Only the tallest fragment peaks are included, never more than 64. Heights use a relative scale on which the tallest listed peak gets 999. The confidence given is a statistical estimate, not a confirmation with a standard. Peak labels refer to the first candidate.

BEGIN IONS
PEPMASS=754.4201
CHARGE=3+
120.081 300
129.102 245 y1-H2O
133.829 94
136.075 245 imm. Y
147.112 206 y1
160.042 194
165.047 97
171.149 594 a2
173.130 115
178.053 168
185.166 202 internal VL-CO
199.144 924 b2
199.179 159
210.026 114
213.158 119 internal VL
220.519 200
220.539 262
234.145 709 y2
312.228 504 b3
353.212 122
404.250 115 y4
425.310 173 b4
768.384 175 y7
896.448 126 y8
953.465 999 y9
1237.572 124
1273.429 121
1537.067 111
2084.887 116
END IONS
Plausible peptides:
  VVLLASISGIAGNLGQSNYAVSK (90%)
Mods: none | Formula: C100H169N27O32 | Precursor mass error: -1.9 ppm | Matched intensity: 70% | Backbone bonds with an ion: 9 of 22 | Neutral mass: 2260.238 Da | Order not fixed by the main ion series: A5-L14, S17-Y19, A20-V21

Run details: Enzyme: trypsin. Measured on Orbitrap Fusion. Fragment m/z values are singly charged equivalents where a charge could be assigned, and as recorded otherwise.